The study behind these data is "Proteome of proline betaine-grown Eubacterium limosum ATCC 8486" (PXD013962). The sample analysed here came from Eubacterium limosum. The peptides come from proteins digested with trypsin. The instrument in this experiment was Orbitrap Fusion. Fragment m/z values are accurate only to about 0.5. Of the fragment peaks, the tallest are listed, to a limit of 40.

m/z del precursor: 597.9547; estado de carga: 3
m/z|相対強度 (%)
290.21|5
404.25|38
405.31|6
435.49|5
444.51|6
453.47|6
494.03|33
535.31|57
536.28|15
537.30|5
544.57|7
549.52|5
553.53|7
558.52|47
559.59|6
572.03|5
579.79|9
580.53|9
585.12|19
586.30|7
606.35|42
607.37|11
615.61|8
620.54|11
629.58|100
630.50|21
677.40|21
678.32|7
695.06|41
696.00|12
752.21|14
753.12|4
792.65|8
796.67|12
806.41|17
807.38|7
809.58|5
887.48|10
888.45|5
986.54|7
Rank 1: AHPLFSSFVEAAMNDR (very strong)
Formula: C79H118N22O24S | Calculated monoisotopic mass: 1790.8410 Da | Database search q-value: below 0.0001 | Species: Eubacterium limosum
Interpreted peaks: y2+ +DR (290.21); y3+ +N (404.25); y4+ +M (535.31); y5+ +A (606.35); y6+ +A (677.40); y7+ +E (806.41); y8++ +V (453.47); y14++ (792.65); b8+ (887.48); b9+ +V (986.54); b9++ (494.03); b10++ +E (558.52); b12++ +AA (629.58); b13++ +M (695.06); b14++ +N (752.21); b15++ +D (809.58); b11-H2O++ (585.12); b12-H2O++ (620.54); y3+ isotope (405.31); y4+ isotope (536.28); y5+ isotope (607.37); y7+ isotope (807.38)